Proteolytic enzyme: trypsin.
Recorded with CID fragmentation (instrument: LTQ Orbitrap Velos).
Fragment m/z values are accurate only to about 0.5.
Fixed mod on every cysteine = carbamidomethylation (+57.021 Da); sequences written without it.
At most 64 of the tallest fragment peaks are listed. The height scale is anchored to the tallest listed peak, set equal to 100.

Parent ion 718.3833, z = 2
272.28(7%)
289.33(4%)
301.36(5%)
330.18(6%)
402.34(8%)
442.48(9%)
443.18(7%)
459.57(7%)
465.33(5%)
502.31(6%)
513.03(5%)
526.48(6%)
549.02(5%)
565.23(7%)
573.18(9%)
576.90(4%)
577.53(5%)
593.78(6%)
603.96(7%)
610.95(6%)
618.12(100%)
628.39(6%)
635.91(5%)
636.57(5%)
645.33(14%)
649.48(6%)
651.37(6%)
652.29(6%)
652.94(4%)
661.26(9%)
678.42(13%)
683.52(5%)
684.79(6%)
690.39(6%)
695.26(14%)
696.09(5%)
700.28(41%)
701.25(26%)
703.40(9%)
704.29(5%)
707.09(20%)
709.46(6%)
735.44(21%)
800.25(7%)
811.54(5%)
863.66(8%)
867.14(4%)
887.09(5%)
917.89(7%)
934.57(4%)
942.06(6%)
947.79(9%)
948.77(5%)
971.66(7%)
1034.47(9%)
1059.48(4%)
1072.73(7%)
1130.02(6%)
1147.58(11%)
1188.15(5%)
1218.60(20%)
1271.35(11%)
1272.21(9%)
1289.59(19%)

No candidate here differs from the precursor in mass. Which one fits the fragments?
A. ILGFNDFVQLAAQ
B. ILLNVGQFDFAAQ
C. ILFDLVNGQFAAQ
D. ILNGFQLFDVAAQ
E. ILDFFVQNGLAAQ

E, that is, ILDFFVQNGLAAQ.

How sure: secure
Assignments: 618.12 is b5-H2O; 735.44 is b6; 1218.60 is b11; 1289.59 is b12; 1147.58 is b10; 573.18 is y6; 1034.47 is b9; 402.34 is y4; 800.25 is y8; 709.46 is prec-H2O²⁺